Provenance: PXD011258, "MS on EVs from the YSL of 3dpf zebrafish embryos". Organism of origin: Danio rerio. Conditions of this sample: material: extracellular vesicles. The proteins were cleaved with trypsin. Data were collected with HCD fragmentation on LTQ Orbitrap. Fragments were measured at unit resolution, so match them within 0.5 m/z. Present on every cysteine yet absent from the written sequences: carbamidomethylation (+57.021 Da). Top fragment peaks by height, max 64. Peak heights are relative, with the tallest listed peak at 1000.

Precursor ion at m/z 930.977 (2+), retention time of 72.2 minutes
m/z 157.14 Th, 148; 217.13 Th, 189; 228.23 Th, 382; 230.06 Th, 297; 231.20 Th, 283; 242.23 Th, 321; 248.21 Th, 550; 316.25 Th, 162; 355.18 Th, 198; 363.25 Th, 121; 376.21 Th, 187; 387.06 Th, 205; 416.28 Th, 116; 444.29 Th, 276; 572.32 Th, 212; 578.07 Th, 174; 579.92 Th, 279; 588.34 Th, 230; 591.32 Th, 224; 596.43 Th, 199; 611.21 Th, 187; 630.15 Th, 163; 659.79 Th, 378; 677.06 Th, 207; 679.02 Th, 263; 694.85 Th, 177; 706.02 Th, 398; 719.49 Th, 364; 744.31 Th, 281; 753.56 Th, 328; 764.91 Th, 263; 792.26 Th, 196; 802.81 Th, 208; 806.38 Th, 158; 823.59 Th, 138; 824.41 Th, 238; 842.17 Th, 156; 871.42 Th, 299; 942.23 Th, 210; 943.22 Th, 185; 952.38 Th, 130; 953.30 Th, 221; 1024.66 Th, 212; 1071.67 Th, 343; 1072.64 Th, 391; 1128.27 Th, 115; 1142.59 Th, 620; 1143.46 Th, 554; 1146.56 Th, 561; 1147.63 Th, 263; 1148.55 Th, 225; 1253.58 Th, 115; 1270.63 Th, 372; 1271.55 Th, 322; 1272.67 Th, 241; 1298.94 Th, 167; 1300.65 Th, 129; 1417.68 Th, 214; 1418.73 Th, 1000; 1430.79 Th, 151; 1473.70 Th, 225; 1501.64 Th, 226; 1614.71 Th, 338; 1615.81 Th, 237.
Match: TDVQFQAEARPSVALQT (prob. 99%)
Molecular formula: C80H129N23O28
Calculated mass: 1859.9377 Da
Explained intensity: 34%
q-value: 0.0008
Order taken from the database: T1-D2, E8-A9, P11-L15, Q16-T17
Peak labels: 1142.59 [y11]; 1146.56 [b10]; 1143.46 [y11 isotope]; 248.21 [y2]; 1270.63 [y12]; 719.49 [b6]; 1071.67 [y10]; 1271.55 [y12 isotope]; 871.42 [y8]; 230.06 [y2-H2O]; 444.29 [b4]; 1147.63 [b10 isotope]; 591.32 [b5]; 1417.68 [y13]; 217.13 [b2]; 316.25 [b3]; 416.28 [a4]